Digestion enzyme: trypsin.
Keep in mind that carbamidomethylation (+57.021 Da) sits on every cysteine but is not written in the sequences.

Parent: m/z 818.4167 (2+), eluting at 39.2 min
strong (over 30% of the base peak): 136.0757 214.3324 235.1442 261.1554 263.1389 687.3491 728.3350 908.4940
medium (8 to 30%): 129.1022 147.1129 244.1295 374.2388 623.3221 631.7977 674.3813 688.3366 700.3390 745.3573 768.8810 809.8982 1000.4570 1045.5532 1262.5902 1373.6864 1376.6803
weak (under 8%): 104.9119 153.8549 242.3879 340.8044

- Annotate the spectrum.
  - y1-18, 129.1022
- immonium Y, 136.0757
- y1, 147.1129
- a2, 235.1442
- y2-17, 244.1295
- y2, 261.1554
- b2, 263.1389
- y3, 374.2388
- y11^2+, 623.3221
- b12^2+, 631.7977
- y6, 674.3813
- y13^2+, 687.3491
- b13^2+, 688.3366
- a7, 700.3390
- b7, 728.3350
- b14^2+, 745.3573
- y14^2+, 768.8810
- parent-17^2+, 809.8982
- y8, 908.4940
- y9, 1045.5532
- b12, 1262.5902
- y13, 1373.6864

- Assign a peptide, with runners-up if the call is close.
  {"VYAGAEHPHTAQINK": "99%"}

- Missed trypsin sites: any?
  No site was missed.